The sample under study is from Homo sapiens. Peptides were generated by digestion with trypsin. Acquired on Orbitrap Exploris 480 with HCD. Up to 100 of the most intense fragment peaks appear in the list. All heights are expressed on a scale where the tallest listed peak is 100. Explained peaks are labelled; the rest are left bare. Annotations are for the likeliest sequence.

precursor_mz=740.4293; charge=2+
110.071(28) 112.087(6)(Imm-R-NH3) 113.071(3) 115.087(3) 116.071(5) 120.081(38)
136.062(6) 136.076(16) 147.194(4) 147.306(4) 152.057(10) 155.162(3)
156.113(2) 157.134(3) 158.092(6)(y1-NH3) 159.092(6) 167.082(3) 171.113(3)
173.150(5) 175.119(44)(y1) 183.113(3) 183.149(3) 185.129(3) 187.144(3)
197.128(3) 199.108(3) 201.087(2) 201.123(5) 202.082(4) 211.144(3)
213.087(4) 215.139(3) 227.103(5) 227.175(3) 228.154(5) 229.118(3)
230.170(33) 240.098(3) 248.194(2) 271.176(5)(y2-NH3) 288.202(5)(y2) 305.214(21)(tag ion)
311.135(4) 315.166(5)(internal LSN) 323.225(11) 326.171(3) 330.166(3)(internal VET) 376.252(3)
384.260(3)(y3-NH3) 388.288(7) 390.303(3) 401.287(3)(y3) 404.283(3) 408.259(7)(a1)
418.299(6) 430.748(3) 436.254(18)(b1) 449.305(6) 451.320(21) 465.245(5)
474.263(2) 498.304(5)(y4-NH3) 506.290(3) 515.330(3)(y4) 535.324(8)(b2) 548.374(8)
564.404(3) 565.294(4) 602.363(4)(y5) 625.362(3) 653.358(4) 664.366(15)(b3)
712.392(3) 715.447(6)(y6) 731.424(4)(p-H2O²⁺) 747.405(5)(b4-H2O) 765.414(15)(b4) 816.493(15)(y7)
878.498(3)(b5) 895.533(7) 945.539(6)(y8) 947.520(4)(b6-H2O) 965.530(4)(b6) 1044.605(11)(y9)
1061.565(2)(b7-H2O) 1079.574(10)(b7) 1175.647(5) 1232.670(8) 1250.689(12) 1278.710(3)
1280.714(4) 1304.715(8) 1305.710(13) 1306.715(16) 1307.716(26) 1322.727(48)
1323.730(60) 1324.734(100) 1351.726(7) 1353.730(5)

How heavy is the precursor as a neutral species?
It is 1478.844 Da, since (m/z − 1.00728) × 2 gives that value.

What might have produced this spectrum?
[TMTpro]-MVETLSNLLR (secure, 99%)

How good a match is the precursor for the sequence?
The theoretical m/z is 740.4298, which gives an error of -0.7 ppm.

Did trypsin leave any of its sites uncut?
None were missed.

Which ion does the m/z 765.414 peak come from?
m/z 765.414 is due to b4, that is, the first 4 residues (MVET), charge 1+.